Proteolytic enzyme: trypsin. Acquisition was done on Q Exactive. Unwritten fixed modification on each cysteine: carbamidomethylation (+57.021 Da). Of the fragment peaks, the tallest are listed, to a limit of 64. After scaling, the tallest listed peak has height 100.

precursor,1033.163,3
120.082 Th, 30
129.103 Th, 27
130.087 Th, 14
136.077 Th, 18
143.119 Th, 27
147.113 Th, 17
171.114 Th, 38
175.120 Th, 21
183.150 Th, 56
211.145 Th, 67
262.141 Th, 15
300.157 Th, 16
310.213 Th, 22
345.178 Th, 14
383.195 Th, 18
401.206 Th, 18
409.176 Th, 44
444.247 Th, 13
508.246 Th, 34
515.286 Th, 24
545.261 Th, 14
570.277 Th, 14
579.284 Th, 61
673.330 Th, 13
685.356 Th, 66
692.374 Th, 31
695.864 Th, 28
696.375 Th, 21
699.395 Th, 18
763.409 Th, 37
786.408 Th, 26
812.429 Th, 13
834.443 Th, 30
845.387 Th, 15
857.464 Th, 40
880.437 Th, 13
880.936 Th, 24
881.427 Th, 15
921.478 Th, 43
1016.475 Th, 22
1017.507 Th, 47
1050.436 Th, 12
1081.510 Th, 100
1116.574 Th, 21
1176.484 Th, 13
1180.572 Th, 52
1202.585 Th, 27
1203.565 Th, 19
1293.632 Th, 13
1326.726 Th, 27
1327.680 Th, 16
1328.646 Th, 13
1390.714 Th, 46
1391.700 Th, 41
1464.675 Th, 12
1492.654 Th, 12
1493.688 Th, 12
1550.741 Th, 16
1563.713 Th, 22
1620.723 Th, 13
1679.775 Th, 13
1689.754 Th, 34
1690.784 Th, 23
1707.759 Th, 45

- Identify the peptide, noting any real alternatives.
  VAETINYGDHGSTFAGSPLVCSAAIAVM[Oxidation]DK
Match confidence: firm

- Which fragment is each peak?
  y10 = 1081.510, int(PL) = 211.145, y5 = 579.284, int(PL-CO) = 183.150, y11 = 1180.572, y10-CH4SO = 1017.507, y13 = 1390.714, b17 = 1707.759, y3 = 409.176, y9 = 921.478, b2 = 171.114, y7 = 763.409, b17-H2O = 1689.754, y4 = 508.246, y6 = 692.374, y8 = 834.443, imm(F) = 120.082, y13(2+) = 695.864, a2 = 143.119, y1-H2O = 129.103, y5-CH4SO = 515.286, int(PLV) = 310.213, b15 = 1563.713, y11-CH4SO = 1116.574, b24(2+) = 1203.565, imm(Y) = 136.077, b4 = 401.206, b4-H2O = 383.195, y1 = 147.113, b3 = 300.157, y2 = 262.141, b17-H2O(2+) = 845.387, y3-CH4SO = 345.178, y1-NH3 = 130.087, a17 = 1679.775, y4-CH4SO = 444.247, b16 = 1620.723, b14 = 1492.654, a14 = 1464.675

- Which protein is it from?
  Acetylornithine aminotransferase, chloroplastic/mitochondrial (WIN1, Q9M8M7), residues 328 to 357; the same sequence is also encoded elsewhere (other genes: 3).

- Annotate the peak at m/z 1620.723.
  The m/z 1620.723 peak is b16, meaning the first 16 residues (VAETINYGDHGSTFAG), charge 1+.

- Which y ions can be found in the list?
  y1, y2, y3, y4, y5, y6, y7, y8, y9, y10, y11 and y13.